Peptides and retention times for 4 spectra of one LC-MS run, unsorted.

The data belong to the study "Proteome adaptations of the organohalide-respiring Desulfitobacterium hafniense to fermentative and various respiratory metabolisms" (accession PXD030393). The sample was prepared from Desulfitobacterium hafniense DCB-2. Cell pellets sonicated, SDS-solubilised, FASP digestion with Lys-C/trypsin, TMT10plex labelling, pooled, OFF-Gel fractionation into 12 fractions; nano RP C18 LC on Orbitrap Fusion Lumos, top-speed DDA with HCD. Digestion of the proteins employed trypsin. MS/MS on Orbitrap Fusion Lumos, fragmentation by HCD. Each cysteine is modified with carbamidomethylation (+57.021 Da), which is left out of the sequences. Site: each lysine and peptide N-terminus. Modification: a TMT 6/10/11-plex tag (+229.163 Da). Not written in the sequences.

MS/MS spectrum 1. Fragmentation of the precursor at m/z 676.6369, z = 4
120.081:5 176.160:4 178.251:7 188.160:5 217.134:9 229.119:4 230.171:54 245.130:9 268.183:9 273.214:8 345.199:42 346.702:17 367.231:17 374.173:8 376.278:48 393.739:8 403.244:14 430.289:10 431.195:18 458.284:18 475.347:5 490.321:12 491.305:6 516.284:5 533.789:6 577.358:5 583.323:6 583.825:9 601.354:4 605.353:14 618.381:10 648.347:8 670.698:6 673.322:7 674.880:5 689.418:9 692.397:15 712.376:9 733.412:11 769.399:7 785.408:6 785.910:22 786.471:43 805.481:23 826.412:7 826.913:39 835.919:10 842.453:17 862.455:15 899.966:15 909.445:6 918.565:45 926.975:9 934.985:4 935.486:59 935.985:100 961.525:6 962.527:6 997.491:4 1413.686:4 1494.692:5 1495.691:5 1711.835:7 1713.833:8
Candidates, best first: {"HPVELIPFEGIEVEVPAQNK": 0.99}
Interpreted peaks:
mz,ion
230.171,cleaved tag
376.278,y1
918.565,b6
786.471,y5
805.481,b5
431.195,PFEG internal
346.702,b4^2
367.231,b1
692.397,b4
403.244,b5^2
490.321,y2
618.381,y3
689.418,y4
393.739,y5^2
374.173,PFE internal
673.322,PFEGIE internal
674.880,b10^2
120.081,immonium F
601.354,y3-NH3
tR = 107.7 min

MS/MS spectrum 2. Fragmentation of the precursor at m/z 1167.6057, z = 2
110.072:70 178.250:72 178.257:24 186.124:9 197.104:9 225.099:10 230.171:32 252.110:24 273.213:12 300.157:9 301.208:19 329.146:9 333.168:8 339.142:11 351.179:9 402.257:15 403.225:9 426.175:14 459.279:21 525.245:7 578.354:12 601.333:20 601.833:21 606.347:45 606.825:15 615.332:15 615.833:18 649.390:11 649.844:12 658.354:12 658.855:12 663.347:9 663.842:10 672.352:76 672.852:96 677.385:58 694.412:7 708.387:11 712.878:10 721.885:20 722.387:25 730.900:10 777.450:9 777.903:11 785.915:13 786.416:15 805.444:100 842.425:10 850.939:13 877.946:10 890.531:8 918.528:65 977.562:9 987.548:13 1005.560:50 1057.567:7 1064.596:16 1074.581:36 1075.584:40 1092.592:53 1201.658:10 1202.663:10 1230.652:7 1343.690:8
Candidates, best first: {"ATGFAQLSSHNVQEALDLGF": 0.99}
Interpreted peaks:
mz,ion
805.444,b6
672.852,b11^2 M+1
672.352,b11^2
110.072,immonium H
918.528,b7
677.385,b5
1092.592,b9
1005.560,b8
606.347,b4
1075.584,b9-H2O M+1
1074.581,b9-H2O
230.171,cleaved tag
722.387,b12^2 M+1
252.110,HN internal
459.279,b3
721.885,b12^2
301.208,b1
615.833,b10^2 M+1
1064.596,a9
402.257,b2
786.416,b13^2 M+1
615.332,b10^2
426.175,SSHN internal
785.915,b13^2
987.548,b8-H2O
273.213,a1
578.354,a4
339.142,SHN internal
649.390,a5
225.099,SH internal
712.878,b12-H2O^2
663.842,b11-NH3^2
300.157,ALD internal
329.146,QEA internal
977.562,a8
777.450,a6
351.179,HNV internal
663.347,b11-H2O^2
197.104,SH-CO internal
890.531,a7
1343.690,b11
tR = 115.4 min

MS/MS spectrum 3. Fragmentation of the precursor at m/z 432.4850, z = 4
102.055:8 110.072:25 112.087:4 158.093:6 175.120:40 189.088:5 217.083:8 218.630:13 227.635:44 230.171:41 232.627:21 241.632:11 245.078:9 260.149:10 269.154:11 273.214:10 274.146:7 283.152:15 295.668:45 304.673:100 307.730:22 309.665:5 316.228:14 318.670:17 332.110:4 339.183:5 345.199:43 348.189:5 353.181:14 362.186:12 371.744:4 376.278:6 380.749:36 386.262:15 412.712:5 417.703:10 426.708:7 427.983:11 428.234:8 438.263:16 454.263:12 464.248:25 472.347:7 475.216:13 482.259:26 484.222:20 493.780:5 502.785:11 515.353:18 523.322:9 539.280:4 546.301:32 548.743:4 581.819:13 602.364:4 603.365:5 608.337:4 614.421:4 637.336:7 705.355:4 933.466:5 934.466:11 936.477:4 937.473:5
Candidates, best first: {"DHT[Dehydrated]ASEDEVKR": 0.85}
Interpreted peaks:
mz,ion
345.199,b1
230.171,cleaved tag
175.120,y1
380.749,y4^2
546.301,y7^2
482.259,b2
110.072,immonium H
464.248,b2-H2O
232.627,b2-H2O^2
484.222,b7^2
515.353,y2-NH3
318.670,b4^2
438.263,y5^2
283.152,b3^2
316.228,y3^2
353.181,b5-H2O^2
475.216,b7-H2O^2
581.819,y8^2
454.263,a2
362.186,b5^2
502.785,y6^2
427.983,precursor-H2O^4
241.632,b2^2
417.703,b6-H2O^2
245.078,ED internal
102.055,immonium E
428.234,precursor-H2O^4 M+1
217.083,SE internal
426.708,b6^2
274.146,b3-H2O^2
158.093,y1-NH3
309.665,b4-H2O^2
493.780,y6-H2O^2
189.088,SE-CO internal
371.744,y4-H2O^2
112.087,immonium R-NH3
705.355,b5-H2O
548.743,b8^2
614.421,y3-NH3
332.110,SED internal
tR = 43.5 min

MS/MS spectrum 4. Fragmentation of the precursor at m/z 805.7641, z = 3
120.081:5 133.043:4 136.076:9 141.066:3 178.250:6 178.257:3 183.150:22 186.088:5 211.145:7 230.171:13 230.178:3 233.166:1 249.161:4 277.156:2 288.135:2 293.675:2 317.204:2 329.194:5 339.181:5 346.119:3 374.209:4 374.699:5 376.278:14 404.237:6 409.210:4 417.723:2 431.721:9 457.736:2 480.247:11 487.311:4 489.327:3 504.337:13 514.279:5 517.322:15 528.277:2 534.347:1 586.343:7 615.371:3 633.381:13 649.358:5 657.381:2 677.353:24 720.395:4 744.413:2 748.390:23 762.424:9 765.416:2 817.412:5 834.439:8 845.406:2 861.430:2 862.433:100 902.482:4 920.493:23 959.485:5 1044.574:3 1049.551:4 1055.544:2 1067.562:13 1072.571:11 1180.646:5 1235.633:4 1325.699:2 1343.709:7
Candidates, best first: {"SSLCANPIYLFGTEEQK": 0.99}
Interpreted peaks:
mz,ion
862.433,b6
677.353,b4
920.493,y6
748.390,b5
183.150,PI-CO internal
517.322,b3
376.278,y1
1067.562,y7
633.381,y3
504.337,y2
230.171,cleaved tag
1072.571,b8
136.076,immonium Y
762.424,y4
834.439,a6
1343.709,y9
211.145,PI internal
404.237,b2
186.088,AN internal
1180.646,y8
959.485,b7
649.358,a4
120.081,immonium F
902.482,y6-H2O
487.311,y2-NH3
1235.633,b9
249.161,IY-CO internal
374.209,PIY internal
1049.551,y7-H2O
720.395,y10-NH3^2
133.043,immonium C(cam)
489.327,a3
346.119,CAN internal
615.371,y3-H2O
1044.574,a8
744.413,y4-H2O
277.156,IY internal
1325.699,y9-H2O
317.204,b1
845.406,b6-NH3
1055.544,b8-NH3
tR = 107.8 min